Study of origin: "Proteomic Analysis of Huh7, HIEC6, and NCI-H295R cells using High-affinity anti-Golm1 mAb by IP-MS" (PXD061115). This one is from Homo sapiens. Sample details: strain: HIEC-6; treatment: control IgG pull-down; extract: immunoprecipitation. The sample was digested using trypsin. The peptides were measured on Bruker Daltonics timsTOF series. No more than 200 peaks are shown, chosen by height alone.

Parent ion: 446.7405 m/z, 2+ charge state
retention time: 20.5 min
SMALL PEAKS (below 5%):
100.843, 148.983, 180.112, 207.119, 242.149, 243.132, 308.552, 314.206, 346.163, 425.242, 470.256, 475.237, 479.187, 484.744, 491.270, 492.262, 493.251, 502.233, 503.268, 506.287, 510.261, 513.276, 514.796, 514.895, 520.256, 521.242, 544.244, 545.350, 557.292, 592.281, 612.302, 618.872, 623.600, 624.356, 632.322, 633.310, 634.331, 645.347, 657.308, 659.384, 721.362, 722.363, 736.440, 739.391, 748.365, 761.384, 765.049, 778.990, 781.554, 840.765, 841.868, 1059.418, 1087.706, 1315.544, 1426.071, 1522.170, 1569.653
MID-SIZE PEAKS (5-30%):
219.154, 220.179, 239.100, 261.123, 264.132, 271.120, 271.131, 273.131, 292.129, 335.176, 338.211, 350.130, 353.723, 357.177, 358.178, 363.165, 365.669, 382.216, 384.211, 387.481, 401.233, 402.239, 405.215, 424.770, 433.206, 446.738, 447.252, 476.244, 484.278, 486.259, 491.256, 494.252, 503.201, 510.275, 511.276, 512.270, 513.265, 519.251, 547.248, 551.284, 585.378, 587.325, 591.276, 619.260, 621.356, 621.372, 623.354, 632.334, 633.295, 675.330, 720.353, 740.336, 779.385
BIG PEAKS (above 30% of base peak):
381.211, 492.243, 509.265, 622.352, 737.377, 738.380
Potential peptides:
#1 (ac)-LDLQYAK | 90%
Modified residues: acetylation on the N-terminus | Elemental formula: C41H65N9O13 | Error: -4.2 ppm | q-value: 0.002 | Species: Homo sapiens | Precursor neutral mass: 891.466 Da | Stretches of unproven order: A6-K7
Ions assigned: int(LQ) (242.149), a2 (243.132), int(QY-CO) (264.132), b2 (271.131), int(QY) (292.129), int(DLQ) (357.177), int(QYA) (363.165), y3 (381.211), y3 iso1 (382.216), b3 (384.211), precursor^2 (446.738), int(LQYA) (476.244), y4-H2O (491.256), y4-NH3 (492.243), y4-H2O iso1 (492.262), y4-NH3 iso1 (493.251), b4-H2O (494.252), y4 (509.265), b4 (512.270), b4 iso1 (513.276), y5 (622.352), y5 iso1 (623.354), y5 iso2 (624.356), b5 (675.330), y6-NH3 (720.353), y6-NH3 iso1 (721.362), y6 (737.377), y6 iso1 (738.380)